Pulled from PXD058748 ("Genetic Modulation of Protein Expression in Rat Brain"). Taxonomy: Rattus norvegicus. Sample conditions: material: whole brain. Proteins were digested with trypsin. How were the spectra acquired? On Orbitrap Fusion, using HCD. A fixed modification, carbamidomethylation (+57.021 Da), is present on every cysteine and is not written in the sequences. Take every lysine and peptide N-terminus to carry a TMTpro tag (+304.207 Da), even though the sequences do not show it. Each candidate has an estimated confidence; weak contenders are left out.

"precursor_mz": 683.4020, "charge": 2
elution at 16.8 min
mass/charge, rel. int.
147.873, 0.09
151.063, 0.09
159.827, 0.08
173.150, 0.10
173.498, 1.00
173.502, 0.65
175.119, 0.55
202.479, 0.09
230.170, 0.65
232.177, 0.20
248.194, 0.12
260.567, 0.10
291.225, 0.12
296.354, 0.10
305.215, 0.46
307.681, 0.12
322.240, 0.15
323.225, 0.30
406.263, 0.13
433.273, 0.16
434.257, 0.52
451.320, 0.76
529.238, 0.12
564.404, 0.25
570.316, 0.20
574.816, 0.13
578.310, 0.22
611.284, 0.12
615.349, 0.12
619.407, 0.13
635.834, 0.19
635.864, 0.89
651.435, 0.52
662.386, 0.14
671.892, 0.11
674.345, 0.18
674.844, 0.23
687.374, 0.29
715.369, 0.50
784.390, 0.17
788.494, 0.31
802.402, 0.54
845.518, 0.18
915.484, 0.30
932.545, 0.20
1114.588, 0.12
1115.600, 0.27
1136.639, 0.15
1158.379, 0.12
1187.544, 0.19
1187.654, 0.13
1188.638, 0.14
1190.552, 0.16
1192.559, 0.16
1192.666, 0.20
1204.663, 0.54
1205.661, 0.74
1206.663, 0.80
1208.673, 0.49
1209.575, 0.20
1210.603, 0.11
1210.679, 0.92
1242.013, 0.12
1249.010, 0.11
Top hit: ESGHSLK
Confidence: confident
Next best: -
PTMs: only the fixed ones
Chemical formula: C47[13C]14H102N12[15N]4O18
Monoisotopic mass: 1364.7909 Da
Precursor error: -1.1 ppm
Intensity explained: 29%
Backbone bonds with an ion: 6 of 6
Protein match: Sorting and assembly machinery component 50 homolog (Samm50, Q6AXV4)
Location: 249-255
Organism: Rattus norvegicus
Neutral mass: 1364.789 Da
Residues the ladder does not order: none
Matched peaks: {"y1": 451.32, "y2": 564.40, "y3": 651.44, "y4": 788.49, "y5": 845.52, "y6": 932.55, "b1": 434.26, "b3": 578.31, "b4": 715.37, "b5": 802.40, "b6": 915.48, "b5-H2O": 784.39, "a1": 406.26, "a4": 687.37, "cleaved tag": 305.22}